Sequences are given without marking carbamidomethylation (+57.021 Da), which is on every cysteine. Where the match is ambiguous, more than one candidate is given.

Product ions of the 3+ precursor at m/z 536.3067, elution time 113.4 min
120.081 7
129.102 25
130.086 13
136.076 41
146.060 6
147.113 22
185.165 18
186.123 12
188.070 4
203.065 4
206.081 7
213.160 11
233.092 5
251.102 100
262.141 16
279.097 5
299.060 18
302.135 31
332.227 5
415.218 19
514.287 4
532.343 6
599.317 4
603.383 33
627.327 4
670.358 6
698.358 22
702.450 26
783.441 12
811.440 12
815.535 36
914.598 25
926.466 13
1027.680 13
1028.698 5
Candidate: DYSDVLVLVASIGKK
Confidence in the match: 0.99
Monoisotopic mass: 1605.8978 Da | Error: +0.3 ppm | Bond coverage: 9 of 14 | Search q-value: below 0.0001 | Protein match: Alanine--tRNA ligase (alaS, Q8CWY0) | Taxon: Streptococcus mutans | Precursor neutral mass: 1605.898 Da | Order not shown by the fragments: D1-Y2, S3-V5, S11-I12, G13-K14
Fragment assignments:
147.113	y1
332.227	y3
532.343	y5
603.383	y6
702.450	y7
815.535	y8
914.598	y9
1027.680	y10
279.097	b2
129.102	y1-H2O
130.086	y1-NH3
251.102	a2
185.165	int. VL-CO
186.123	int. GK
203.065	int. SD
213.160	int. VL
302.135	int. SDV
415.218	int. SDVL
136.076	Y immonium

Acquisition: Sample source (organism): Streptococcus mutans serotype C. Conditions of this sample: material: cytoplasmic membrane; medium: Terleckyj defined medium; genotype: srtA deletion. Protease: trypsin. The peptides were measured on Q Exactive HF.